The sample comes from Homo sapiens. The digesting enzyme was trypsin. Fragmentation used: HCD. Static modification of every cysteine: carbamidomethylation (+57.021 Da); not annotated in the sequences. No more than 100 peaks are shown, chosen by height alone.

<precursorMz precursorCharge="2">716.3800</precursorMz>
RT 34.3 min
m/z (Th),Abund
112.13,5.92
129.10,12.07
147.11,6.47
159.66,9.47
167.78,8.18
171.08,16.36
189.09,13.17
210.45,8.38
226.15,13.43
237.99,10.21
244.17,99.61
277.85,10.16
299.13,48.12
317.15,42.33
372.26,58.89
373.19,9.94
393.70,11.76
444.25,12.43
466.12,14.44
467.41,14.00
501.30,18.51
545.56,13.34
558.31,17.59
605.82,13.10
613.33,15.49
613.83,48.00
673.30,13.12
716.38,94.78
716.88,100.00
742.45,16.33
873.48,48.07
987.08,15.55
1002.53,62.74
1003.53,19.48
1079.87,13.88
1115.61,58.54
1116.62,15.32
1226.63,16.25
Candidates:
1. STQLEMQLEKPK	99%
Modifications: none; Formula: C61H106N16O21S; Calculated mass: 1430.7439 Da; Backbone bonds with an ion: 9 of 11; Protein: CDK-activating kinase assembly factor MAT1 (MNAT1, P51948); Taxon: Homo sapiens
Peak identities: y1-H2O (129.10) | y1 (147.11) | b2-H2O (171.08) | b2 (189.09) | y2-H2O (226.15) | y2 (244.17) | b3-H2O (299.13) | b3 (317.15) | y3 (372.26) | internal-MQL (373.19) | y4 (501.30) | y9 2+ (558.31) | y10-H2O 2+ (613.33) | y10-NH3 2+ (613.83) | prec 2+ (716.38) | prec 2+ isotope (716.88) | y6 (742.45) | y7 (873.48) | y8 (1002.53) | y8 isotope (1003.53) | y9 (1115.61) | y9 isotope (1116.62) | y10-NH3 (1226.63)